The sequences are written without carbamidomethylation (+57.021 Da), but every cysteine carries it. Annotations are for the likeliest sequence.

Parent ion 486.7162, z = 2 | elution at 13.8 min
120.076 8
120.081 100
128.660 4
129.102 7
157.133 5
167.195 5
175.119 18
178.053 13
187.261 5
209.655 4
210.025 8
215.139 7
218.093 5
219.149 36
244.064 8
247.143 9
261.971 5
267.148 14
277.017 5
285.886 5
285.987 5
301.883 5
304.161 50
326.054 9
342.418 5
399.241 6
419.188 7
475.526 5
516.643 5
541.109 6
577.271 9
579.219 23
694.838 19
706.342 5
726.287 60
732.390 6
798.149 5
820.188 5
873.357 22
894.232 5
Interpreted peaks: y1 +R (175.12), y2 +E (304.16), y3 +D (419.19), y4 +C (579.22), y5 +F (726.29), y6 +F (873.36), b2 +VF (247.14), a2 (219.15), immonium F (120.08)
Plausible peptides:
  VFFCDER [very strong]
Modifications: only the fixed ones; Formula: C43H61N11O13S; Mass error: +0.8 ppm; Cleavages seen: 6 of 6; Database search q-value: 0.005; Precursor neutral mass: 971.418 Da; Residues whose order the peaks leave open: none

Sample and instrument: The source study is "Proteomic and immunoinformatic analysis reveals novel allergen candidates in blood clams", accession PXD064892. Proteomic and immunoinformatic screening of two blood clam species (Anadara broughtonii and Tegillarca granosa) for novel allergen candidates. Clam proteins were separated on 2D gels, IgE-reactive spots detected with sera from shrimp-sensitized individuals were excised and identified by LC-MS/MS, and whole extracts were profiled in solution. The proteins were cleaved with trypsin. MS used: Orbitrap Exploris 240.